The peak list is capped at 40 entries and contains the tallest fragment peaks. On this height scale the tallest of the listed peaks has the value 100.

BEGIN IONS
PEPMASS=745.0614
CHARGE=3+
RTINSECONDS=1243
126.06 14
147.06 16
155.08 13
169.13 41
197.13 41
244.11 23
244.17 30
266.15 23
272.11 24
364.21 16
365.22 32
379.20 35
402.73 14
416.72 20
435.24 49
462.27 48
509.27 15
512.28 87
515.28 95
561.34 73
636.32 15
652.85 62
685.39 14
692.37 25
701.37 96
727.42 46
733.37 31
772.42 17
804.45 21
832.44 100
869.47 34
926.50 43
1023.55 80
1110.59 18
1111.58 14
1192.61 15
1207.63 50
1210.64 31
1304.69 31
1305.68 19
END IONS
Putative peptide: VPPAPVPC[Propionamide]PPPSPGPSAVPSSPK 0.70
Neutral mass: 2232.162 Da
Matched peaks:
mz,ion
244.17,y2
515.28,y5
685.39,y7
772.42,y8
869.47,y9
435.24,y9^2
926.50,y10
1023.55,y11
512.28,y11^2
1110.59,y12
1207.63,y13
1304.69,y14
652.85,y14^2
701.37,y15^2
197.13,b2
365.22,b4
462.27,b5
561.34,b6
832.44,b8
1210.64,b12
692.37,y15-18^2
169.13,a2
804.45,a8
155.08,int(PG)
244.11,int(PC[Propionamide]-28)
266.15,int(PPA)
272.11,int(PC[Propionamide])
379.20,int(PPPS)
509.27,int(PGPSAV)
636.32,int(PAPVPC[Propionamide])

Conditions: Origin (species): Homo sapiens. Conditions of this sample: strain: HEK293; material: cells; genotype: BAG3-FLAG + CaMKIIδ(D-S)-Myc overexpression; extract: anti-FLAG immunoprecipitate, BAG3 gel band, trypsin digest. Cleavage enzyme: trypsin. Peptides were fragmented with HCD and the spectra were recorded on Q Exactive.